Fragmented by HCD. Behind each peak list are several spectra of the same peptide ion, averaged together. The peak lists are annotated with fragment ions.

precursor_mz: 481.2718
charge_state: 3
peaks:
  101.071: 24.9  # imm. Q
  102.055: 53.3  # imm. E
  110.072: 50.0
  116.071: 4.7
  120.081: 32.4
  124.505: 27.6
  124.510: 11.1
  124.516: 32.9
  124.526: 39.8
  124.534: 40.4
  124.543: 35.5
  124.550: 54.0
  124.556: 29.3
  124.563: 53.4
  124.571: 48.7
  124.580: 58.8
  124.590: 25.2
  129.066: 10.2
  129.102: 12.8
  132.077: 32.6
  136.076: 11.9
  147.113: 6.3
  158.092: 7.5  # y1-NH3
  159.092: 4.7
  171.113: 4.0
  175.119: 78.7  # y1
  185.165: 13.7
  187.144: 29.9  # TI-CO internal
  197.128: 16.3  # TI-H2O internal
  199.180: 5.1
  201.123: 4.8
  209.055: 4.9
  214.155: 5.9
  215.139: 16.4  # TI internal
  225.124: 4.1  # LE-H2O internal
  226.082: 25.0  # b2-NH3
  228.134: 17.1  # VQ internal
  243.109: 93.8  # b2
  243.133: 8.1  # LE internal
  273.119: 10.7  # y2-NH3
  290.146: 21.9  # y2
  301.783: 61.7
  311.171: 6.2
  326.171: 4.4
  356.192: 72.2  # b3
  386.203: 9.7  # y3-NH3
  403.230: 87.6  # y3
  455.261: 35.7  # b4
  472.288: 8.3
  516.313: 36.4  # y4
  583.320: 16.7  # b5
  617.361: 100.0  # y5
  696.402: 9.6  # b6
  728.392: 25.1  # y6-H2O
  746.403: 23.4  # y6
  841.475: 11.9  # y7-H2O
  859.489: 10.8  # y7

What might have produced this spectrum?
NQIVQLETILDR [99%]

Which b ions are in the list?
b2, b3, b4, b5 and b6.

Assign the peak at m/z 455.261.
mz=455.261; ion=b4; description=the first 4 residues (NQIV), charge 1+

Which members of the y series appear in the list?
y1, y2, y3, y4, y5, y6 and y7.